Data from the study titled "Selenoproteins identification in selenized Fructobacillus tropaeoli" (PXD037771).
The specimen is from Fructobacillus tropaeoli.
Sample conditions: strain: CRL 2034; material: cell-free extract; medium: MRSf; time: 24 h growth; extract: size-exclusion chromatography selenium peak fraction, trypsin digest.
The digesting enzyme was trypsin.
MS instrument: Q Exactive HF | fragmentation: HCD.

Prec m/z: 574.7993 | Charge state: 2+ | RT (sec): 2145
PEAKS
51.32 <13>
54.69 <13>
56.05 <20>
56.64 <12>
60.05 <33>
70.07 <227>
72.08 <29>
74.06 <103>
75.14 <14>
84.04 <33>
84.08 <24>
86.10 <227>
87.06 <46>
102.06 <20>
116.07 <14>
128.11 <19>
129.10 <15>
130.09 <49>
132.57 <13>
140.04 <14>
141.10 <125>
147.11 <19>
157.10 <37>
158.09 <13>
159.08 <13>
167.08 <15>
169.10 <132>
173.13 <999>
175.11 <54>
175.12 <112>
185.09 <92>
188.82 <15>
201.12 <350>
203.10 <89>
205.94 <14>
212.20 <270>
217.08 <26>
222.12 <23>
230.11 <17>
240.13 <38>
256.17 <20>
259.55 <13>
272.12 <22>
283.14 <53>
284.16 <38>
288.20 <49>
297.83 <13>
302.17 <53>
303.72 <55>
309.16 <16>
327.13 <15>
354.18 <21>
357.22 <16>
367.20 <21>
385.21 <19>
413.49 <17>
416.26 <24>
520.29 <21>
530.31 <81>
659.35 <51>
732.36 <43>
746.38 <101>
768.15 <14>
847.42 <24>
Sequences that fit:
1. SLTTSENQIR (99%)
Chemical formula: C46H81N15O19; Calculated mass: 1147.5833 Da; Intensity explained: 63%; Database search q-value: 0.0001; Precursor neutral mass: 1147.584 Da
Fragment ions:
60.05	a1
74.06	imm(T)
84.04	imm(E-H2O)
86.10	imm(L/I)
87.06	imm(N)
102.06	imm(E)
158.09	y1-NH3
173.13	a2
175.11	int(TT-CO)
175.12	y1
185.09	int(TT-H2O)
201.12	b2
203.10	int(TT)
217.08	int(SE)
284.16	b3-H2O
288.20	y2
302.17	b3
385.21	b4-H2O
416.26	y3
530.31	y4
659.35	y5
746.38	y6
847.42	y7